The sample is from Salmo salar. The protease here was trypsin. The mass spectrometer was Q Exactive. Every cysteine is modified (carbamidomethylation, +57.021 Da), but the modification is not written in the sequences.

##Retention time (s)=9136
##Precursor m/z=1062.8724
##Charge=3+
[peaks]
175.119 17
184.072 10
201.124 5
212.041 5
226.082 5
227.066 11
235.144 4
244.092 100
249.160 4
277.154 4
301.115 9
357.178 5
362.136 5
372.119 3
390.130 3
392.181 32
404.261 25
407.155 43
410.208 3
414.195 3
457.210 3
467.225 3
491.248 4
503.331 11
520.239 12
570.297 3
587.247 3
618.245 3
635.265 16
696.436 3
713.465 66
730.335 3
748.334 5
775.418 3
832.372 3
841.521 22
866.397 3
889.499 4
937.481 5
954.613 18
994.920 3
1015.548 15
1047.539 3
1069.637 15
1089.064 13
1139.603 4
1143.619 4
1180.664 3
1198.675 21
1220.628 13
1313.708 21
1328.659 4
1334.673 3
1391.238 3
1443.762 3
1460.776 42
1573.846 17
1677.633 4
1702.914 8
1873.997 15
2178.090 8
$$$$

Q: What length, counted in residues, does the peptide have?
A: The peptide has 27 residues.

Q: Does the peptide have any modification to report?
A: No modification to report.

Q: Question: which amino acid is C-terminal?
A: R (arginine).

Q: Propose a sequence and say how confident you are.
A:
1. DQYLDIYVFGVGNEIFDEDIQPLVTKR | almost certain

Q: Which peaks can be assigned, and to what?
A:
y1	175.119
internal VT	201.124
b2-H2O	226.082
b2-NH3	227.066
b2	244.092
internal YL-CO	249.160
internal YL	277.154
internal GNE	301.115
internal NEI	357.178
b3-NH3	390.130
internal YLD	392.181
y3	404.261
b3	407.155
internal YVF	410.208
internal GNEI	414.195
internal YVFG	467.225
internal DIYV	491.248
y4	503.331
b4	520.239
b5-NH3	618.245
b5	635.265
y6-NH3	696.436
y6	713.465
b6-H2O	730.335
y7	841.521
y16++	937.481
y8	954.613
y9	1069.637
y19++	1089.064
y10-H2O	1180.664
y10	1198.675
y11	1313.708
y12-NH3	1443.762
y12	1460.776
y13	1573.846
y14	1702.914

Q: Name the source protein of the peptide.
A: C3/C5 convertase (LOC106602980, A0A1S3RH23), residues 412 to 438.

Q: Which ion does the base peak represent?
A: At m/z 244.092: b2, corresponding to the first 2 residues (DQ), charge 1+.